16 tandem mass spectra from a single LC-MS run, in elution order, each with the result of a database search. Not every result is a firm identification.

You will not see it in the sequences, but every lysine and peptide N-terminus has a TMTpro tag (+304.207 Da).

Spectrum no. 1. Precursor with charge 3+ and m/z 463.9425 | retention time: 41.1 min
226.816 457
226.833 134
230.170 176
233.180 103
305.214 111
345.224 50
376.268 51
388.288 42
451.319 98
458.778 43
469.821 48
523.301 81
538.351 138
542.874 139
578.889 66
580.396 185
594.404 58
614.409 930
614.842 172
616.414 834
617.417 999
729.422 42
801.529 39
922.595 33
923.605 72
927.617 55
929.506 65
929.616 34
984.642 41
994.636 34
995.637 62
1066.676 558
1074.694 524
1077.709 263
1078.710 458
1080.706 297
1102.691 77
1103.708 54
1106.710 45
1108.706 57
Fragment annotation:
y3 +VAR	345.224
y7	729.422
y9 +AE	929.506
b6++	458.778
b7++ +E	523.301
cleaved tag	305.214
Top hit: RAELAAEVAR
Assignment confidence: 90%
Order taken from the database: A2-E3, L4-A6, V8-R10

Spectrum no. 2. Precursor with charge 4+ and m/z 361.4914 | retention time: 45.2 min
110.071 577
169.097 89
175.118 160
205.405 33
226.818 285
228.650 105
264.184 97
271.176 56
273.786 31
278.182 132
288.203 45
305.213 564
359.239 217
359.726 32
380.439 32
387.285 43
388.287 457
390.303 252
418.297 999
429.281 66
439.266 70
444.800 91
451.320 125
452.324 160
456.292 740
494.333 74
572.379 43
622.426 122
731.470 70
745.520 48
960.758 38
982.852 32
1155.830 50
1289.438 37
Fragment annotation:
y1 +R	175.118
y2 +L	288.203
y3 +A	359.239
y4 +P	456.292
y4++	228.650
y5++ +K	444.800
b1 +L	418.297
b2++ +H	278.182
b3++ +K	494.333
y2-NH3	271.176
y4-NH3	439.266
a1	390.303
PA internal	169.097
imm(H)	110.071
cleaved tag	305.213
Top hit: LHKPALR
Assignment confidence: 99%
Order taken from the database: none

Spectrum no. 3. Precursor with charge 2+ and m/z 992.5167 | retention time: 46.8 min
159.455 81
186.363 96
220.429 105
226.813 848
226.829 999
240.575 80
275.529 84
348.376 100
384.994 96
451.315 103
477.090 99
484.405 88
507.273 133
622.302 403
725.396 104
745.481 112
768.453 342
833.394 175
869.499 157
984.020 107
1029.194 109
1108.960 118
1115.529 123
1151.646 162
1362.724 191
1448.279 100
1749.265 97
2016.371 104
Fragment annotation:
y1 +K	451.315
y4 +PYG	768.453
y5 +T	869.499
y8 +PAN	1151.646
y10 +PN	1362.724
b2 +SD	507.273
b3 +D	622.302
b5 +PN	833.394
b8 +PAN	1115.529
prec-NH3++	984.020
Top hit: SDDPNPANTPYGK
Assignment confidence: 99%
Order taken from the database: S1-D2, P4-N5, P6-N8, P10-G12

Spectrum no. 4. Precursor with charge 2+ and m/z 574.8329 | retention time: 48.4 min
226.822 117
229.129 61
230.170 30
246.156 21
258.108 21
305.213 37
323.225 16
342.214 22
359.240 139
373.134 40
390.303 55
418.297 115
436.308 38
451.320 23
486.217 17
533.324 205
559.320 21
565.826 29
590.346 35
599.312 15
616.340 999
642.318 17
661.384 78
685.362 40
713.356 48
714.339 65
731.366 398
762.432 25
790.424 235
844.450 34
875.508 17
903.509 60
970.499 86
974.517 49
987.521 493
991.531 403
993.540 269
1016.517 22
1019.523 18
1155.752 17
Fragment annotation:
y2 +AR	246.156
y3 +I	359.240
y5 +AE	559.320
y6 +G	616.340
y7 +D	731.366
b1 +L	418.297
b2 +D	533.324
b3 +G	590.346
b4 +A	661.384
b5 +E	790.424
b6 +I	903.509
y2-NH3	229.129
y3-NH3	342.214
y6-NH3	599.312
y7-H2O	713.356
y7-NH3	714.339
a1	390.303
a5	762.432
prec-H2O++	565.826
GAE internal	258.108
DGAE internal	373.134
cleaved tag	305.213
Top hit: LDGAEIAR
Assignment confidence: 99%
Order taken from the database: A7-R8

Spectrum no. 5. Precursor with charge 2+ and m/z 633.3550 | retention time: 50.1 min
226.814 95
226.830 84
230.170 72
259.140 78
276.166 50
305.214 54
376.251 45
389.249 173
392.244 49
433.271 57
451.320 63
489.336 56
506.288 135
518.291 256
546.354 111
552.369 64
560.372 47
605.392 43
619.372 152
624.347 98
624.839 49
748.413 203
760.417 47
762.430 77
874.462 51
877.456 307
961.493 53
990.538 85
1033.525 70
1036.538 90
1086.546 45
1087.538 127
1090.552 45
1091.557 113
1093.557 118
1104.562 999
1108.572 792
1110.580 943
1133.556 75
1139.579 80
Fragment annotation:
y2 +TR	276.166
y3 +L	389.249
y4 +E	518.291
y6 +IE	760.417
y7 +N	874.462
b1 +S	392.244
b2 +N	506.288
b3 +I	619.372
b4 +E	748.413
b5 +E	877.456
b6 +L	990.538
y2-NH3	259.140
prec-H2O++	624.347
prec-NH3++	624.839
cleaved tag	305.214
Top hit: SNIEELTR
Assignment confidence: 65%
Also possible: SNLEELTR - 35%

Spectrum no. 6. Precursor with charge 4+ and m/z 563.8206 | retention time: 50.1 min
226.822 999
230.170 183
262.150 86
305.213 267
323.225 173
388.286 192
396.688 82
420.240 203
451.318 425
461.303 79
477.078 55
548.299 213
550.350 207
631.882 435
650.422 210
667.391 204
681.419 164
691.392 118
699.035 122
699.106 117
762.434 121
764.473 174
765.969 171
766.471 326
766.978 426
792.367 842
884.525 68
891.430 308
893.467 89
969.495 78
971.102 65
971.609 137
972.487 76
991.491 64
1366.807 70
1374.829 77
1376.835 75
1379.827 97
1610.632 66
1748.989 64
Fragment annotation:
y1 +K	451.318
y3 +SE	667.391
y4++ +K	550.350
y5++ +Y	631.882
y6++ +V	681.419
b1 +D	420.240
b2 +Q	548.299
b4 +ED	792.367
b5 +V	891.430
b6-H2O	972.487
cleaved tag	305.213
Top hit: DQEDVVYKSEK
Assignment confidence: 99%
Order taken from the database: E3-D4, S9-E10

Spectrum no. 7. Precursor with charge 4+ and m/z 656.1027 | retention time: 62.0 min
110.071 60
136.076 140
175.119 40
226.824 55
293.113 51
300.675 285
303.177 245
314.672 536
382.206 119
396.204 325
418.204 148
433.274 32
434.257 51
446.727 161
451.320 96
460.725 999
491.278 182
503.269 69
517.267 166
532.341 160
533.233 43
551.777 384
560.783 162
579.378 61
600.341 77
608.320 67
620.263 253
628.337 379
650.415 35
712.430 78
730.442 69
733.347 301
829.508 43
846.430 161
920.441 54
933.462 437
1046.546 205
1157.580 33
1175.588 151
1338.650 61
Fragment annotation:
y1 +K	451.320
y2 +Q	579.378
y3 +A	650.415
b2 +AG	433.274
b3 +V	532.341
b5 +PT	730.442
b6 +V	829.508
b5-H2O	712.430
Top hit: AGVPTVPGSDGGVESVEEAQK
Assignment confidence: 90%
Order taken from the database: A1-G2, P4-T5, P7-E18
Another precursor seems to contribute: EGHYEISLLSDDGAR, 3+, precursor 656.00. Ions: y1 175.119, y3 303.177, y4 418.204, b2 491.278, y5 533.233, y6 620.263, b3 628.337, y7 733.347, y8 846.430, b5 920.441, y9 933.462, y10 1046.546, y11 1175.588, y12 1338.650

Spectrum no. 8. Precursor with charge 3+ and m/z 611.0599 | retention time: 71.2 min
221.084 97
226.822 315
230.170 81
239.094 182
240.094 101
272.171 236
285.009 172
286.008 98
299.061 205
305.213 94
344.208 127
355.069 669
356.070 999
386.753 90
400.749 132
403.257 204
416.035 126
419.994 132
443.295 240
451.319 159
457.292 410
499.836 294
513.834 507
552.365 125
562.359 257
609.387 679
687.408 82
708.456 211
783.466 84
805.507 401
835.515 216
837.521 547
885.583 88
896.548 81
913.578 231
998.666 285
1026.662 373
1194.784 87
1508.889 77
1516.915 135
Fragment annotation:
y1 +K	451.319
y2 +T	552.365
y3 +G	609.387
y4 +V	708.456
y5 +P	805.507
y5++	403.257
b3 +RPE	687.408
b3++	344.208
b4++ +L	400.749
b5 +L	913.578
b5++	457.292
b6 +L	1026.662
b6++	513.834
b7++ +P	562.359
b4-NH3	783.466
b5-NH3	896.548
a5	885.583
a6	998.666
cleaved tag	305.213
Top hit: RPELLLPVGTK
Assignment confidence: 99%
Order taken from the database: R1-E3

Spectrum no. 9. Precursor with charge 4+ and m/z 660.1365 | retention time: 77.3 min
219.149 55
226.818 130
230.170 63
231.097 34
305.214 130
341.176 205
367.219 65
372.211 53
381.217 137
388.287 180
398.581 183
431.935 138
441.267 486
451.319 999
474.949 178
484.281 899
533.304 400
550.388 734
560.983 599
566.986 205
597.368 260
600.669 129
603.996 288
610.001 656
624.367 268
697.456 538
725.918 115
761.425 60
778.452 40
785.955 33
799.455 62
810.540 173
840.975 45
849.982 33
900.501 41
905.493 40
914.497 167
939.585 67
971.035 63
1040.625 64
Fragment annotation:
y1 +K	451.319
y2 +V	550.388
y3 +F	697.456
y4 +L	810.540
y5 +E	939.585
y6 +T	1040.625
b3 +FAT	624.367
b4 +H	761.425
b4++	381.217
b5++ +K	597.368
b5+++	398.581
b6+++ +Q	441.267
b7++ +E	725.918
b7+++	484.281
b8++ +F	799.455
b8+++	533.304
b9++ +T	849.982
b9+++	566.986
b10++ +E	914.497
b10+++	610.001
b11++ +L	971.035
b4-H2O++	372.211
b9-H2O++	840.975
b10-H2O++	905.493
TE internal	231.097
cleaved tag	305.214
Top hit: FATHKQEFTELFVK
Assignment confidence: 99%
Order taken from the database: F1-T3

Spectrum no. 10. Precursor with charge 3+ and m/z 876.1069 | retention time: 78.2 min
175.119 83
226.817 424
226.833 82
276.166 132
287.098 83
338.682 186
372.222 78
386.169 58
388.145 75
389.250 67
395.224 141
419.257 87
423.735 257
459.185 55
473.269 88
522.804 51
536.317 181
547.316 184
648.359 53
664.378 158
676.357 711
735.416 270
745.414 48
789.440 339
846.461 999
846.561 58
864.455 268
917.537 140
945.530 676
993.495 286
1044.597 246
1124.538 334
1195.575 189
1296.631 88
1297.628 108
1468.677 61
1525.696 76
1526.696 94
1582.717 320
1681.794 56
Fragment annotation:
y1 +R	175.119
y2 +T	276.166
y3 +L	389.250
y4 +F	536.317
y5 +Q	664.378
y6 +A	735.416
y7 +E	864.455
y8 +E	993.495
y9 +M	1124.538
y10 +A	1195.575
y11 +T	1296.631
y13 +GD	1468.677
y14 +G	1525.696
y15 +G	1582.717
y16 +V	1681.794
b1 +N	419.257
b2 +Q	547.316
b3 +E	676.357
b4 +I	789.440
b5 +G	846.461
b6 +V	945.530
b7 +V	1044.597
y3-NH3	372.222
a3	648.359
a6	917.537
GGGD internal	287.098
y11 isotope	1297.628
y14 isotope	1526.696
Top hit: NQEIGVVGGGDTAMEEAQFLTR
Assignment confidence: 99%
Order taken from the database: G10-D11

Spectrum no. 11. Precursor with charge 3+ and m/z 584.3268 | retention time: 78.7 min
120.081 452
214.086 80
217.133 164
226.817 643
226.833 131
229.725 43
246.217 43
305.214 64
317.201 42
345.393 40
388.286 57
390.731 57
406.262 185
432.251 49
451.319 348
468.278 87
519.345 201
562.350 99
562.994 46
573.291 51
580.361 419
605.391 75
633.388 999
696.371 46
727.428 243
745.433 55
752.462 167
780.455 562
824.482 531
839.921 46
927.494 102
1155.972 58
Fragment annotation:
y1 +K	451.319
y2 +E	580.361
y3 +F	727.428
y4 +P	824.482
b1 +T	406.262
b2 +L	519.345
b3 +N	633.388
b4 +F	780.455
b5 +M(+15.99)	927.494
y2-H2O	562.350
a3	605.391
a4	752.462
prec-CH4SO+++	562.994
imm(F)	120.081
cleaved tag	305.214
Top hit: TLNFM(+15.99)PFEK
Assignment confidence: 99%
Order taken from the database: none

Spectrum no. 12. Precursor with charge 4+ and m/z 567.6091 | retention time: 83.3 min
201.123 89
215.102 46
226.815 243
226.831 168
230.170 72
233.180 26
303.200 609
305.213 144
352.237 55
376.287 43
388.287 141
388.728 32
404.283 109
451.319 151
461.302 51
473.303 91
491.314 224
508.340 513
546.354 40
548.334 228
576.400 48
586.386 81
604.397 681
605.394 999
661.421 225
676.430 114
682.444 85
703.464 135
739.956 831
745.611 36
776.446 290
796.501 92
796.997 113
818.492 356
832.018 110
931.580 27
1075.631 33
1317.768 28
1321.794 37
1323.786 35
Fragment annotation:
y1 +K	451.319
y2 +G	508.340
y3 +P	605.394
y3++	303.200
y4 +A	676.430
b1 +V	404.283
b2 +S	491.314
b3 +L	604.397
b4 +V	703.464
b5 +D	818.492
b6 +L	931.580
b7++ +K	682.444
b8++ +D	739.956
b9++ +L	796.501
b10++ +A	832.018
b2-H2O	473.303
b3-H2O	586.386
a1	376.287
a3	576.400
SL internal	201.123
VD internal	215.102
KD internal	548.334
DLK internal	661.421
DLKD internal	776.446
cleaved tag	305.213
b9++ isotope	796.997
Top hit: VSLVDLKDLAPGK
Assignment confidence: 99%
Order taken from the database: none

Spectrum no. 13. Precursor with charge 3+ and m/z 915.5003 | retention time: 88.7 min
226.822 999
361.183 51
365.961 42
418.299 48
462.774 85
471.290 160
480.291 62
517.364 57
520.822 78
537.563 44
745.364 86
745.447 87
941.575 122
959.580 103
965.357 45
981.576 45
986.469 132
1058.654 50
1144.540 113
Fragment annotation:
y3 +ADR	361.183
y8	986.469
y10 +GT	1144.540
b1 +I	418.299
b2 +V	517.364
b5 +GGN	745.447
b7 +LT	959.580
b8 +V	1058.654
b7-H2O	941.575
Top hit: IVGGNLTVLQSTLGTPWQVDADR
Assignment confidence: 90%
Order taken from the database: G3-N5, L6-T7, L9-L13, G14-T15, P16-D20, A21-R23

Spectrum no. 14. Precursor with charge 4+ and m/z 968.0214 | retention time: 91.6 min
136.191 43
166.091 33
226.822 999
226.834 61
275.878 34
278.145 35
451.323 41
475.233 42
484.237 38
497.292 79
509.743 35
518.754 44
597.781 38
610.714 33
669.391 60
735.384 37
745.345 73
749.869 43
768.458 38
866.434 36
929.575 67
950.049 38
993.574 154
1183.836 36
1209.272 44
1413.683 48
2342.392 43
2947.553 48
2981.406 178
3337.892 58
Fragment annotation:
y1 +K	451.323
y3 +AM(+15.99)	669.391
y4 +V	768.458
y6 +PQ	993.574
y6++	497.292
b4	735.384
b5 +M	866.434
y6-CH4SO	929.575
Top hit: ETAEMTSASILQNTAVSVLAQANQLPQVAM(+15.99)K
Assignment confidence: 60%
Also possible: none of these - 40%

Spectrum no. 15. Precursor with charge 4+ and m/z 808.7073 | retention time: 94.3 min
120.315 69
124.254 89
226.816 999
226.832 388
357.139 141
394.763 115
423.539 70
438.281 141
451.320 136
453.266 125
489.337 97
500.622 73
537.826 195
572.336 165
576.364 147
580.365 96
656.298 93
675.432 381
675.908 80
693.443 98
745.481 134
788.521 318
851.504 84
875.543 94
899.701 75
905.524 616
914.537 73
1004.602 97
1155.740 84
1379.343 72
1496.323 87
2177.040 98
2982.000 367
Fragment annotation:
y1 +K	451.320
y2 +E	580.365
y3 +L	693.443
y5 +PD	905.524
y5++	453.266
y6 +V	1004.602
b2 +AL	489.337
b3 +S	576.364
b4 +V	675.432
b5 +L	788.521
b6 +S	875.543
PGSD internal	357.139
PGSDLW internal	656.298
Top hit: ALSVLSQASALNPGSDLWIVPDLEK
Assignment confidence: 90%
Order taken from the database: A1-L2, Q7-I19, P21-D22

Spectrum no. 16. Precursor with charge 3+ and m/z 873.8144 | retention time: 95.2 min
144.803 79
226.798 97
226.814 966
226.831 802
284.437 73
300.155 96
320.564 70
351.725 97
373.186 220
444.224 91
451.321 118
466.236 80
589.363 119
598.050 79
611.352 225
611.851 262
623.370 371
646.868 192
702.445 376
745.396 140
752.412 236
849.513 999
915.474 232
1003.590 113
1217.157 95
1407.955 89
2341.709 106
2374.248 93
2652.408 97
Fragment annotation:
y1 +K	451.321
y3 +GD	623.370
y4 +E	752.412
y5 +Y	915.474
b3 +GIN	589.363
b4 +I	702.445
b5 +F	849.513
b7 +PG	1003.590
AVE internal	300.155
PGFA internal	373.186
PGFAA internal	444.224
Top hit: GINIFPGFAAVEALYEGDK
Assignment confidence: 90%
Order taken from the database: G1-N3, P6-G7, F8-L14, G17-D18

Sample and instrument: Sample source (organism): Bdellovibrio bacteriovorus HD100. The proteins were cleaved with trypsin. The experiment used Orbitrap Fusion Lumos as its mass spectrometer.